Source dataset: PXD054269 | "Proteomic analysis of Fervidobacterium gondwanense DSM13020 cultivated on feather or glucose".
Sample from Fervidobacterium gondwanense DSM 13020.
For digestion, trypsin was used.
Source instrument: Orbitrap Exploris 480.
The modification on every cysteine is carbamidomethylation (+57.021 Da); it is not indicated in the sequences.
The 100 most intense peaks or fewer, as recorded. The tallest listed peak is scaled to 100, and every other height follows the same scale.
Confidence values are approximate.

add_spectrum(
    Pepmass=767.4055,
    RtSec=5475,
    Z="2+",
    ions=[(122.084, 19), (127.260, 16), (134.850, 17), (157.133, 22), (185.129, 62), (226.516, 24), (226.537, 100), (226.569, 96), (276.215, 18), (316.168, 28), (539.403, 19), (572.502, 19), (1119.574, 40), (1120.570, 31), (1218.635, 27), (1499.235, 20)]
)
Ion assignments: y9 (1119.574), y10 (1218.635), b2 (185.129), b3 (316.168), a2 (157.133), y9 isotope (1120.570)
Possible identities:
  IAMVSYEVYLFAK (prob. 0.90)
Modifications: none
Formula: C74H112N14O19S
Monoisotopic mass: 1532.7949 Da
Matched intensity: 38%
Bond coverage: 3 of 12
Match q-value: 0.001
Source protein: Glycogen synthase (glgA, A0A1M7T4Q8)
Protein positions: 3-15
Order not fixed by the main ion series: I1-A2, S5-K13